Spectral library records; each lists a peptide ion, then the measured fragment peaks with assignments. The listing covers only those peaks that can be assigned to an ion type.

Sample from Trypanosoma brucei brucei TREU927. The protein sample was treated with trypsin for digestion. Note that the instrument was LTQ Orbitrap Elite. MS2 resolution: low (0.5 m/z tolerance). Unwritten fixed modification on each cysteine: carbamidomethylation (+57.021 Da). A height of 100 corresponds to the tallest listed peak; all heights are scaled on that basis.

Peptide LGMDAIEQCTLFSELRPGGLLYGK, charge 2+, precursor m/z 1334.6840
> 480.4 (9) y4
> 573.3 (6) a6
> 601.4 (7) b6
> 804.6 (63) y8
> 805.6 (12) y8 M+1
> 858.5 (9) b8
> 960.7 (41) y9
> 961.8 (28) y9 M+1
> 970.2 (14) y17++
> 1034.9 (25) y18++
> 1073.7 (46) y10
> 1074.7 (18) y10 M+1
> 1091.2 (7) y19++
> 1101.7 (7) b10-H2O
> 1117.8 (7) y20-H2O++
> 1119.8 (9) b10
> 1126.8 (100) y20++
> 1184.3 (11) y21++
> 1202.8 (24) y11
> 1250.0 (14) y22++
> 1261.8 (6) b23++
> 1278.6 (11) y23++
> 1289.8 (95) y12
> 1290.9 (44) y12 M+1
> 1418.8 (7) y13-H2O
> 1419.9 (12) y13-NH3
> 1436.9 (91) y13
> 1437.9 (35) y13 M+1
> 1448.9 (9) b13-H2O
> 1550.0 (47) y14
> 1551.1 (26) y14 M+1
> 1633.0 (9) y15-H2O
> 1651.0 (47) y15
> 1652.0 (18) y15 M+1
> 1793.1 (7) y16-H2O
> 1810.9 (45) y16
> 1812.0 (39) y16 M+1
> 1865.0 (81) b16
> 1866.0 (39) b16 M+1
> 1922.2 (14) y17-NH3
> 1923.2 (8) y17-NH3 M+1
> 1939.1 (38) y17
> 1940.0 (33) y17 M+1
Reliability: strong, 90%

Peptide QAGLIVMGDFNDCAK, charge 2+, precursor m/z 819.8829
> 353.1 (15) b4-NH3
> 370.2 (7) b4
> 466.3 (35) b5-NH3
> 467.2 (9) b5-NH3 M+1
> 483.4 (17) b5
> 564.3 (14) b6-H2O
> 565.3 (37) b6-NH3
> 566.3 (6) b6-NH3 M+1
> 582.5 (9) b6
> 607.4 (9) y5
> 695.4 (6) b7-H2O
> 696.4 (8) b7-NH3
> 713.5 (15) b7
> 754.4 (12) y6
> 810.9 (65) parent-H2O++
> 869.2 (17) y7
> 870.4 (6) y7 M+1
> 926.4 (79) y8
> 927.4 (30) y8 M+1
> 1057.4 (100) y9
> 1058.4 (33) y9 M+1
> 1156.5 (67) y10
> 1157.6 (26) y10 M+1
> 1269.6 (31) y11
> 1270.6 (13) y11 M+1
> 1439.8 (10) y13
Reliability: very strong, 99%